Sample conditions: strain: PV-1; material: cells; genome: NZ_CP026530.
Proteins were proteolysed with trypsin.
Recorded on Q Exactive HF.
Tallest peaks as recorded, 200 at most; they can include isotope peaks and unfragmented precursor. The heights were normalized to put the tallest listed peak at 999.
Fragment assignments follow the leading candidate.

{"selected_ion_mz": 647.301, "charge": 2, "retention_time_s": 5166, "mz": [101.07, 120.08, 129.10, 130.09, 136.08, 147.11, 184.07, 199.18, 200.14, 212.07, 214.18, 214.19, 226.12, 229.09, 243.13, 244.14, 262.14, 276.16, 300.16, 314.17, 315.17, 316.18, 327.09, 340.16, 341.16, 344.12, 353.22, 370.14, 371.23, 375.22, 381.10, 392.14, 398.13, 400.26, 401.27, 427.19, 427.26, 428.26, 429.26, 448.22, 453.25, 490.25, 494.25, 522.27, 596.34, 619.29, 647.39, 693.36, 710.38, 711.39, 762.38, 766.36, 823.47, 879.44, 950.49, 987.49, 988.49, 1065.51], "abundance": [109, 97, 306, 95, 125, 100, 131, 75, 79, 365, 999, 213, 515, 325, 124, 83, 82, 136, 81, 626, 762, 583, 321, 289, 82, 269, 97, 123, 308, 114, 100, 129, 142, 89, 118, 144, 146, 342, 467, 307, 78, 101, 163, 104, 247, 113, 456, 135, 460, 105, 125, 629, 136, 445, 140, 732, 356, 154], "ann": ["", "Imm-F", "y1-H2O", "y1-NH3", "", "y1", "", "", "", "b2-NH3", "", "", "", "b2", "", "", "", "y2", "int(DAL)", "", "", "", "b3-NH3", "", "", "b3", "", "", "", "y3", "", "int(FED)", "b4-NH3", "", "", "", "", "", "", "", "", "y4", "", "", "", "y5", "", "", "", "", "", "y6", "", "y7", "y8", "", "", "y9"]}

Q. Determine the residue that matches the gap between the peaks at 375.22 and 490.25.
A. The spacing comes out at 115.03. That corresponds to aspartate (D), residue mass 115.03.

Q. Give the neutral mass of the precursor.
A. Using (m/z − 1.00728) × 2, the mass is 1292.587 Da.

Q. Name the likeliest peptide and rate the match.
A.
- NNDALFEDVEK (confidence 99%)